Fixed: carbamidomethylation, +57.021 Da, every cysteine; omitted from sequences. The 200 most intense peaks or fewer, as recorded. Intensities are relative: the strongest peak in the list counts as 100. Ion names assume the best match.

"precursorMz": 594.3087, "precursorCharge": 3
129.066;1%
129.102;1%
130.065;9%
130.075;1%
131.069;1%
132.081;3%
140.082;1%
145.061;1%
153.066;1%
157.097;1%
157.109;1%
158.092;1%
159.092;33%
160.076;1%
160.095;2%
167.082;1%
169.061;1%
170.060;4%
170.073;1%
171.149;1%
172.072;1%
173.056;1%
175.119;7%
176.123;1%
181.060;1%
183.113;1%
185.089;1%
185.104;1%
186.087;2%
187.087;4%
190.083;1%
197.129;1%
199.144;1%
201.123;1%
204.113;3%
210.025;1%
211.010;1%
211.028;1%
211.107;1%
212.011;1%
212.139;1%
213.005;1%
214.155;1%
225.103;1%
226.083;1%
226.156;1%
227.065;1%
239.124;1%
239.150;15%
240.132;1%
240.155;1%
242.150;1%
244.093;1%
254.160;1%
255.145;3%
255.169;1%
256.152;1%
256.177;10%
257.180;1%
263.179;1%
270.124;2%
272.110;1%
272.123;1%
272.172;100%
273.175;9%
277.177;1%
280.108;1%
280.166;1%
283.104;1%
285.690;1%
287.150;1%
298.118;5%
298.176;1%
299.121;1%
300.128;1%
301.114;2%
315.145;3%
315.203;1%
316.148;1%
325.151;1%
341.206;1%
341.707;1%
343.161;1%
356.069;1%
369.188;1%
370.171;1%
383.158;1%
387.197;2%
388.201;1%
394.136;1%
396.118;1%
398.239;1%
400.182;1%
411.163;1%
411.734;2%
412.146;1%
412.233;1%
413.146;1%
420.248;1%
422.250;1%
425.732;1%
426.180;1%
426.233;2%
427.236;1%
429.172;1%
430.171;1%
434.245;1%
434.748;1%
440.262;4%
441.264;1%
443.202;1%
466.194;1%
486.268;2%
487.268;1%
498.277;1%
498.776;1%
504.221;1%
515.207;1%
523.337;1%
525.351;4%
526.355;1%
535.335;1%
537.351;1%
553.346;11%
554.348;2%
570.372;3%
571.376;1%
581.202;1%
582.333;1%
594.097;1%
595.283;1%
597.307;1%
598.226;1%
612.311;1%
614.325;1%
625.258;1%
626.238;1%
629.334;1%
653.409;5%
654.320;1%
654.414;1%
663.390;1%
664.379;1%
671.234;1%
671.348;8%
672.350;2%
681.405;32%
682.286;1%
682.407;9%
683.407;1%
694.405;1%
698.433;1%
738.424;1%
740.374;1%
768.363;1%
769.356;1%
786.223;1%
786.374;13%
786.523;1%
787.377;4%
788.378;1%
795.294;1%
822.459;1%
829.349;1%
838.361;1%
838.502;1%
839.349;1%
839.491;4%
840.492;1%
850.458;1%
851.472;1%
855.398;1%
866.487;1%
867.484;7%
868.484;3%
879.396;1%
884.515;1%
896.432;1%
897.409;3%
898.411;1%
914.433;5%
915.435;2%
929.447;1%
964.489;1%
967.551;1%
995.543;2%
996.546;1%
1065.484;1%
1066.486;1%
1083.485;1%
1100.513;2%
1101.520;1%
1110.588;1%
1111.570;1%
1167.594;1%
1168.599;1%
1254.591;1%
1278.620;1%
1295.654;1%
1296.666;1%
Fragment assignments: 175.119 -> y1 | 272.172 -> y2 | 387.197 -> y3 | 486.268 -> y4 | 614.325 -> y5 | 671.348 -> y6 | 786.374 -> y7 | 914.433 -> y8 | 1100.513 -> y9 | 256.177 -> b2 | 440.262 -> b4 | 553.346 -> b5 | 277.177 -> b5^2 | 681.405 -> b6 | 341.206 -> b6^2 | 867.484 -> b7 | 434.245 -> b7^2 | 995.543 -> b8 | 498.277 -> b8^2 | 1167.594 -> b10 | 1295.654 -> b11 | 157.109 -> y1-18 | 158.092 -> y1-17 | 254.160 -> y2-18 | 255.145 -> y2-17 | 369.188 -> y3-18 | 370.171 -> y3-17 | 654.320 -> y6-17 | 768.363 -> y7-18 | 897.409 -> y8-17 | 1083.485 -> y9-17 | 239.150 -> b2-17 | 422.250 -> b4-18 | 535.335 -> b5-18 | 663.390 -> b6-18 | 664.379 -> b6-17 | 850.458 -> b7-17 | 425.732 -> b7-17^2 | 1278.620 -> b11-17 | 525.351 -> a5 | 653.409 -> a6 | 839.491 -> a7 | 967.551 -> a8 | 145.061 -> int DG-28 | 173.056 -> int DG | 183.113 -> int SL-18 | 186.087 -> int GQ | 201.123 -> int SL | 214.155 -> int LQ-28 | 242.150 -> int LQ | 244.093 -> int QD | 280.166 -> int PSL-18 | 287.150 -> int QW-28 | 298.176 -> int PSL | 301.114 -> int QDG | 315.145 -> int QW | 343.161 -> int QVD | 400.182 -> int DGQV | 426.233 -> int PSLQ | 429.172 -> int QDGQ | 430.171 -> int WQD | 443.202 -> int QWQ | 612.311 -> int PSLQW | 740.374 -> int PSLQWQ | 159.092 -> immonium W | 160.095 -> immonium W isotope | 176.123 -> y1 isotope | 240.155 -> b2-17 isotope | 257.180 -> b2 isotope | 273.175 -> y2 isotope | 316.148 -> int QW isotope | 341.707 -> b6^2 isotope | 388.201 -> y3 isotope | 427.236 -> int PSLQ isotope | 434.748 -> b7^2 isotope | 441.264 -> b4 isotope | 487.268 -> y4 isotope | 526.355 -> a5 isotope | 554.348 -> b5 isotope | 654.414 -> a6 isotope | 672.350 -> y6 isotope | 682.407 -> b6 isotope | 683.407 -> b6 2nd isotope | 787.377 -> y7 isotope | 788.378 -> y7 2nd isotope | 840.492 -> a7 isotope | 868.484 -> b7 isotope | 898.411 -> y8-17 isotope | 915.435 -> y8 isotope | 996.546 -> b8 isotope | 1101.520 -> y9 isotope | 1168.599 -> b10 isotope | 1296.666 -> b11 isotope
Plausible peptides:
* VRPSLQWQDGQVDPR 99%
Molecular formula: C77H121N25O24; Calculated monoisotopic mass: 1779.9016 Da; Precursor error: +1.5 ppm; Intensity explained: 81%; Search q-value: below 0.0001; Taxon: Leishmania tarentolae; Order taken from the database: V1-R2, P3-S4

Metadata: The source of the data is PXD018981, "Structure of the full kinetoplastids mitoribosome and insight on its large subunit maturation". Species in the dataset: Leishmania tarentolae and Trypanosoma cruzi cruzi. Proteolysis: trypsin. Fragment spectra were generated by HCD and measured on Q Exactive.